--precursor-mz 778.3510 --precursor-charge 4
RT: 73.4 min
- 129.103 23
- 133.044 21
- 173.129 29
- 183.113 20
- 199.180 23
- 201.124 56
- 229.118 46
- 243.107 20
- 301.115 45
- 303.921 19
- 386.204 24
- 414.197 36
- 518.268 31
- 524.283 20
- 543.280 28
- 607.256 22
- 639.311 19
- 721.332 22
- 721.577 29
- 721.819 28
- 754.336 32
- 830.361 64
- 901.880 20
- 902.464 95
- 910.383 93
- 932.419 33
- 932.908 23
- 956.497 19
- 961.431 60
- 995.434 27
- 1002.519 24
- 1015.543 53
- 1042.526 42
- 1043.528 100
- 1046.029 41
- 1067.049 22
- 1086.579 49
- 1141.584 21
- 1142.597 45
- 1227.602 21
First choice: LDPSYKGTVC(cam)GLC(cam)GNFDDQTKN(deam)DFTTR
How sure: probable, 85%
Alternative assignments: n/a
Modified residues: carbamidomethylation on C10, carbamidomethylation on C13 and deamidation on N22
Elemental formula: C131H200N36O48S2
Calculated mass: 3109.3757 Da
Bond coverage: 7 of 26
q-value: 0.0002
Measured neutral mass: 3109.375 Da
Residues the ladder does not order: L1-D2, P3-C10, G11-L12, G14-K21, F24-R27
Fragment assignments: y(4) = 524.283 | y(5) = 639.311 | y(6) = 754.336 | y(14)(2+) = 830.361 | y(15)(2+) = 910.383 | y(15)(3+) = 607.256 | y(17)(2+) = 995.434 | y(25)(3+) = 961.431 | b(2) = 229.118 | a(2) = 201.124 | imm. C(cam) = 133.044

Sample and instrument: Source species: Mus musculus. Recorded for this sample: genotype: wild type; health: healthy. Protein cleavage by trypsin. Acquisition: HCD on Q Exactive HF-X.